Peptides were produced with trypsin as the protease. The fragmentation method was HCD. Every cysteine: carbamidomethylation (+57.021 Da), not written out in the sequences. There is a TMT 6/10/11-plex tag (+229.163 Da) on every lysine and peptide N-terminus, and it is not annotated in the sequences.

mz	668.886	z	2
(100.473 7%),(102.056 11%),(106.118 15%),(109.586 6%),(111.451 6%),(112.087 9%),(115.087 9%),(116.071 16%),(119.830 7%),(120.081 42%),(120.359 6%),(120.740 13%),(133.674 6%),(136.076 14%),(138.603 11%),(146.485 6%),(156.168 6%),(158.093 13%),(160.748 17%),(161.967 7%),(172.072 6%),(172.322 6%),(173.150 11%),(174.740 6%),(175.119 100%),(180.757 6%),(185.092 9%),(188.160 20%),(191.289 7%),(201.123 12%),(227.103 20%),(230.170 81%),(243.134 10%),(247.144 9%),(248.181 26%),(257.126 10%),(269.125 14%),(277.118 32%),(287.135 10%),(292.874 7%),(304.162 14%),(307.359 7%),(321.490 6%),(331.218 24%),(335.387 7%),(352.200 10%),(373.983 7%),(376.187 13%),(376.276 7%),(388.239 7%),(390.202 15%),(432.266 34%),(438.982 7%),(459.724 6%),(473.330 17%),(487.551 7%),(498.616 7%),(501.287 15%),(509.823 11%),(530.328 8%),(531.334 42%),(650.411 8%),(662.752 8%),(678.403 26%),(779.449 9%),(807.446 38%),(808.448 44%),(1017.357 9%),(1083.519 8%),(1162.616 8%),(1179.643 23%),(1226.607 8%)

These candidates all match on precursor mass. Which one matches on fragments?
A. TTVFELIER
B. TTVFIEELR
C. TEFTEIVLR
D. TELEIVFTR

A, sequence TTVFELIER. Count of matched b and y ions: 8 for A, 5 for B, 2 for C and 2 for D.

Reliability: 99%
Explained peaks: 102.056 E immonium, 112.087 R-NH3 immonium, 120.081 F immonium, 158.093 y1-NH3, 175.119 y1, 230.170 tag ion, 287.135 y2-NH3, 304.162 y2, 331.218 b1, 376.187 internal VFE, 390.202 internal FEL, 432.266 b2, 530.328 y4, 531.334 b3, 650.411 a4, 678.403 b4, 779.449 a5, 807.446 b5